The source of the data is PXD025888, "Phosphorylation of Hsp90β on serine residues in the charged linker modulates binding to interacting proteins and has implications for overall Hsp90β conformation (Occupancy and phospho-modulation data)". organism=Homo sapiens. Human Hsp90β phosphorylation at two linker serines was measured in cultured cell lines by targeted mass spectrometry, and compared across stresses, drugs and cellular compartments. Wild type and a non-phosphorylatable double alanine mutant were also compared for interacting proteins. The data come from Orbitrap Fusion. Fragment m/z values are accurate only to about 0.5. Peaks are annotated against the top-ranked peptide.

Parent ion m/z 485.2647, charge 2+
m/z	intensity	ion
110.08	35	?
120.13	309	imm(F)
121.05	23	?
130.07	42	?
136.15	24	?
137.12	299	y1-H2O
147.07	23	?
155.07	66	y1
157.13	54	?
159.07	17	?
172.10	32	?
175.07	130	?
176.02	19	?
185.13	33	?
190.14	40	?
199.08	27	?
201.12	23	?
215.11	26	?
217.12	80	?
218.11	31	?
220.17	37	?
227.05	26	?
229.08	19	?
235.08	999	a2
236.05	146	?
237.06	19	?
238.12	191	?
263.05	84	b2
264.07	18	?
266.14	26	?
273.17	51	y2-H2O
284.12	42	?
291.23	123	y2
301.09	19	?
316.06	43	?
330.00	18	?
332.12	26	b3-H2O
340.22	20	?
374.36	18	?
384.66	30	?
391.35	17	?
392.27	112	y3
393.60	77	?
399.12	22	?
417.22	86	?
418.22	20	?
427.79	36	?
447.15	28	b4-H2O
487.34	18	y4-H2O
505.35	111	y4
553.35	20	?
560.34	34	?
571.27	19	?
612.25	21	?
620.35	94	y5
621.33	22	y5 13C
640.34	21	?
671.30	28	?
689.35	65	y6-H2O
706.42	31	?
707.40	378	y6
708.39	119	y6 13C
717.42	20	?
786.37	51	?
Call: DFSDITK[Label:13C(6)15N(2)]K[Label:13C(6)15N(2)]
Reliability: 99%
Lower-ranked matches: none
Formula: C30[13C]12H68N6[15N]4O15 | Precursor mass error: -0.1 ppm | Share of listed intensity explained: 61% | Cleavages seen: 6 of 7 | From protein: Nucleolar RNA helicase 2 (DDX21, Q9NR30) | Position in protein: 279-286 | Protein's organism: Homo sapiens | Observed mass: 968.515 Da | Order taken from the database: D1-F2